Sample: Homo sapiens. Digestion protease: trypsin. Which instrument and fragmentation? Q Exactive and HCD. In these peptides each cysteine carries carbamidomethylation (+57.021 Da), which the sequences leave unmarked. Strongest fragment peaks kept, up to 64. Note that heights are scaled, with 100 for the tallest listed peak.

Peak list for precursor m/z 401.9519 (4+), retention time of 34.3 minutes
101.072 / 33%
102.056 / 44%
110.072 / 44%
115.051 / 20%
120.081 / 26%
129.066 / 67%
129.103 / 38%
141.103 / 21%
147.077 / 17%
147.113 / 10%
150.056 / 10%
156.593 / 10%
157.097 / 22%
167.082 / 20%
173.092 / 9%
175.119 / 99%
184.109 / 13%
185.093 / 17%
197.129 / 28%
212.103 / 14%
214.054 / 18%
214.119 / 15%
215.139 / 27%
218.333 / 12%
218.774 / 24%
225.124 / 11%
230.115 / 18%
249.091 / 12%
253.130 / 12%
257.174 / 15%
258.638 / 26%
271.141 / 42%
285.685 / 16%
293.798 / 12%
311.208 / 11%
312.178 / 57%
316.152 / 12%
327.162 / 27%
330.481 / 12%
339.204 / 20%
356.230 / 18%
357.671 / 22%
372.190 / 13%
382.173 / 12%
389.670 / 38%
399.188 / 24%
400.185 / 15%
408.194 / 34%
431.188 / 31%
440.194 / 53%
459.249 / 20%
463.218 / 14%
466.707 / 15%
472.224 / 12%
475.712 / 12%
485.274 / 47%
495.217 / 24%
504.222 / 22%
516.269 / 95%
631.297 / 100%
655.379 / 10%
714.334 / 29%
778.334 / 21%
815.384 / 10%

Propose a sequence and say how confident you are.
LK(gg)ELGATM(ox)DGFHR
Certainty: 99%
Other possibilities: none

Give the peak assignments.
y5 631.297 | y1 175.119 | y4 516.269 | internal-GA 129.066 | y2 312.178 | y7^2+ 440.194 | b3 485.274 | E immonium 102.056 | H immonium 110.072 | y6^2+ 389.670 | y7-CH4SO^2+ 408.194 | internal-GA-CO 101.072 | y7-H2O^2+ 431.188 | y6-CH4SO 714.334 | y4^2+ 258.638 | F immonium 120.081 | y9-H2O^2+ 495.217 | y6-CH4SO^2+ 357.671 | y9^2+ 504.222 | y6 778.334 | b2-NH3 339.204 | y3 459.249 | internal-GAT 230.115 | b2 356.230 | y8-H2O^2+ 466.707 | internal-GAT-H2O 212.103 | internal-K(gg)E 372.190 | y8^2+ 475.712 | y7^3+ 293.798 | y9-CH4SO^2+ 472.224 | internal-TM(ox) 249.091 | y5^2+ 316.152 | y2^2+ 156.593 | b5 655.379 | y7-CH4SO 815.384 | internal-AT 173.092